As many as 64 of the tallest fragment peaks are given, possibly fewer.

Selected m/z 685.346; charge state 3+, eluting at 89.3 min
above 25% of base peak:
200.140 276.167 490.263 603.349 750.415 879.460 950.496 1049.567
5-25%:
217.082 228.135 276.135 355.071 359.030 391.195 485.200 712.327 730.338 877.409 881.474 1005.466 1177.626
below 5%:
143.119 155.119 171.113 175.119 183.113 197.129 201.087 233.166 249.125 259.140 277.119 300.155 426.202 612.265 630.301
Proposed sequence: [Carbamidomethyl]-GLSEGQTFQVAEFIVDTR (confidence 0.60)
Neutral mass: 2053.016 Da
Fragment ions: 143.12: internal VA-CO, 171.11: internal VA, 175.12: y1, 200.14: a2, 201.09: internal AE, 217.08: internal SE, 228.14: b2, 249.13: internal TF, 259.14: y2-NH3, 276.14: internal FQ, 276.17: y2, 277.12: internal EF, 300.16: internal VAE, 391.20: y3, 426.20: b4-H2O, 490.26: y4, 603.35: y5, 612.27: b6-NH3, 712.33: b7-H2O, 730.34: b7, 750.42: y6, 877.41: b8, 879.46: y7, 950.50: y8, 1005.47: b9, 1049.57: y9, 1177.63: y10

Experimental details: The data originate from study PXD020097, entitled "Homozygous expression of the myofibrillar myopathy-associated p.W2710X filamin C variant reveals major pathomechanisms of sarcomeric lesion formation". The sample was obtained from Mus musculus. Conditions of this sample: material: soleus muscle fiber sarcoplasm, laser-microdissected; extract: tryptic digest. Proteins were proteolysed with trypsin. Data were collected on Q Exactive.